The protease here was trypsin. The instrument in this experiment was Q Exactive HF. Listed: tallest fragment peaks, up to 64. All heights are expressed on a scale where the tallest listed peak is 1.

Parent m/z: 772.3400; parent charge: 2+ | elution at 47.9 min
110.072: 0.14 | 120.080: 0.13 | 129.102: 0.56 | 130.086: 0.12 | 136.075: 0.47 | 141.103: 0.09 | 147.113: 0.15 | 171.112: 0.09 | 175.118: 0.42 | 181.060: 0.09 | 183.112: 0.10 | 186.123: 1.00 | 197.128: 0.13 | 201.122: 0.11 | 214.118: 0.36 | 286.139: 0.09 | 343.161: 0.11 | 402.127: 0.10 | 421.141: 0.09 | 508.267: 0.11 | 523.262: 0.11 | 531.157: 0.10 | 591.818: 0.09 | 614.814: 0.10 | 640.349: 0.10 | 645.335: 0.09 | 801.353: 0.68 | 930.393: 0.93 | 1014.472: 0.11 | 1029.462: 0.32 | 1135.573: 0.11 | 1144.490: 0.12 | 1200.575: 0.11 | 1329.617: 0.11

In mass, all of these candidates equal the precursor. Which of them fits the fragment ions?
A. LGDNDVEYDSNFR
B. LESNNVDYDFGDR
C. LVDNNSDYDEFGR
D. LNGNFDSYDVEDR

A = LGDNDVEYDSNFR. Match counts for b and y ions: 8 for A, 1 for B, 1 for C and 1 for D.

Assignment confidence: 99%
Interpreted peaks:
m/z 930.393: y7
m/z 801.353: y6
m/z 136.075: immonium Y
m/z 175.118: y1
m/z 1029.462: y8
m/z 120.080: immonium F
m/z 1144.490: y9
m/z 523.262: y4
m/z 402.127: internal-GDND
m/z 171.112: b2
m/z 286.139: b3